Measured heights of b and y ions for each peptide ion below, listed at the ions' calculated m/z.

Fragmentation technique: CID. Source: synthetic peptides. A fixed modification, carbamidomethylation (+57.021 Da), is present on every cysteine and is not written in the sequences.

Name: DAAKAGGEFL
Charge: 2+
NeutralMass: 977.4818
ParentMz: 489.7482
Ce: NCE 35
187.071 (45) b2
257.635 (1) b6++
258.108 (24) b3
279.170 (54) y2
350.667 (1) b8++
386.203 (20) b4
396.716 (15) y8++
408.213 (4) y3
424.201 (54) b9++
432.235 (6) y9++
457.241 (15) b5
465.234 (12) y4
514.262 (16) b6
522.256 (10) y5
571.283 (7) b7
593.293 (38) y6
700.326 (84) b8
721.388 (59) y7
792.425 (97) y8
847.394 (100) b9

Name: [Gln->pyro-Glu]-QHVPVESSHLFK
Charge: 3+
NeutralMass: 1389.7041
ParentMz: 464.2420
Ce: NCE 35
147.113 (1) y1
204.136 (1) y3++
249.098 (54) b2
272.666 (4) y4++
294.181 (8) y2
316.182 (1) y5++
348.167 (50) b3
359.698 (11) y6++
407.265 (5) y3
424.219 (3) y7++
445.219 (38) b4
473.753 (2) y8++
492.730 (7) b9++
522.280 (100) y9++
544.324 (15) y4
549.272 (10) b10++
571.814 (23) y10++
622.807 (4) b11++
631.356 (7) y5
640.343 (8) y11++
673.330 (5) b6
718.388 (15) y6
847.431 (15) y7
946.499 (1) y8

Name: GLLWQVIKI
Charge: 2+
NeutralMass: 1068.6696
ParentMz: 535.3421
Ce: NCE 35
171.113 (2) b2
260.197 (35) y2
284.197 (5) b3
373.281 (5) y3
393.747 (1) y6++
450.289 (8) y7++
469.795 (92) b8++
470.276 (55) b4
472.349 (4) y4
598.335 (8) b5
600.408 (3) y5
697.403 (8) b6
786.487 (9) y6
810.487 (100) b7
899.571 (3) y7
938.582 (22) b8